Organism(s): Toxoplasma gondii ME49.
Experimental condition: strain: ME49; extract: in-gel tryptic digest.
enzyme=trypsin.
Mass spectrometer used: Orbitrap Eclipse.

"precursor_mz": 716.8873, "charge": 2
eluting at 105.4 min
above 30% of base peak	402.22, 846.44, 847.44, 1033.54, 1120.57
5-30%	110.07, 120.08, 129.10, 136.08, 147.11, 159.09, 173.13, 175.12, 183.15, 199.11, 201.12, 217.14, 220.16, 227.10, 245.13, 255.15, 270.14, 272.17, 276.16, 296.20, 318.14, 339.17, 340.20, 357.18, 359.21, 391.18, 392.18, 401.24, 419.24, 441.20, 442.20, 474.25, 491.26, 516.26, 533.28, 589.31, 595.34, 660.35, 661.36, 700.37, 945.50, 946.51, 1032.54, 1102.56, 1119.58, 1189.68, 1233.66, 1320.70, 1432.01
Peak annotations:
175.12  y1
272.17  y2
359.21  y3
589.31  y5
660.35  y6
846.44  y7
945.50  y8
1032.54  y9
1119.58  y10
201.12  b2
401.24  b4
255.15  y2-NH3
1102.56  y10-NH3
296.20  b3-H2O
173.13  a2
159.09  imm. W
Suggested sequence: LSLSSVWAMVSPR (99%)
Mods: none
Calculated monoisotopic mass: 1431.7544 Da
Error: +3.9 ppm
Protein: Bacterial alpha-2-macroglobulin MG10 domain-containing protein (TGME49_215910, A0A125YHY7)
Precursor neutral mass: 1431.760 Da